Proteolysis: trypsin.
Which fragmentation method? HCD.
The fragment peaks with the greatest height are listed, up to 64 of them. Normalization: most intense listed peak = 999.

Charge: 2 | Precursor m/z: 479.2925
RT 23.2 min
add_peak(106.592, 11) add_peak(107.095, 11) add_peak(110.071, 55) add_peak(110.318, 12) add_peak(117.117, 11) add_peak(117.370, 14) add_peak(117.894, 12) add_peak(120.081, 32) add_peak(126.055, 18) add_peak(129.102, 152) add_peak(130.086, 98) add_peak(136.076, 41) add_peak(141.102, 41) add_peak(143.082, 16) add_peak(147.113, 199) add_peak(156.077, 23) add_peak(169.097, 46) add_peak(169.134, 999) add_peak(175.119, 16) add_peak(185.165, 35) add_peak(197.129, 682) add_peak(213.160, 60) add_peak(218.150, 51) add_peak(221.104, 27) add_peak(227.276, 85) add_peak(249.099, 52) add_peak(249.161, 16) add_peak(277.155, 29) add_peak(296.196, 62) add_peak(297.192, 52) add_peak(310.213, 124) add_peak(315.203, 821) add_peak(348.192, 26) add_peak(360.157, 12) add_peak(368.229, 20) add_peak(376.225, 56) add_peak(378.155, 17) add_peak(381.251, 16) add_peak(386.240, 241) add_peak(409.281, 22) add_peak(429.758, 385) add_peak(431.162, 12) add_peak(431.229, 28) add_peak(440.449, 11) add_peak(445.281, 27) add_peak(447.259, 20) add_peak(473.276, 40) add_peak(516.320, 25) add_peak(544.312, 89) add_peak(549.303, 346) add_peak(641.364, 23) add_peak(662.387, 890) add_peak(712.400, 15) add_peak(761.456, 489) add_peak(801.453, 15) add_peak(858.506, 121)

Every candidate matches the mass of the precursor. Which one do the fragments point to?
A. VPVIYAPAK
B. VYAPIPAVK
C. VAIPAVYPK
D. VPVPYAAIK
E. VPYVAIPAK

A. Ion matches (b and y): 12 for A, 7 for B, 4 for C, 7 for D and 7 for E.

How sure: near certain
Explained peaks:
129.102: y1-H2O
130.086: y1-NH3
136.076: immonium Y
141.102: int(AP-CO)
147.113: y1
169.097: int(AP)
169.134: a2
185.165: int(VI-CO)
197.129: b2
213.160: int(VI)
218.150: y2
249.161: int(IY-CO)
277.155: int(IY)
296.196: b3
297.192: y3-H2O
310.213: int(PVI)
315.203: y3
348.192: int(IYA)
368.229: y4-H2O
376.225: int(VIY)
386.240: y4
409.281: b4
429.758: y8²⁺
447.259: int(VIYA)
473.276: int(PVIY)
544.312: int(PVIYA)
549.303: y5
641.364: int(PVIYAP)
662.387: y6
761.456: y7
858.506: y8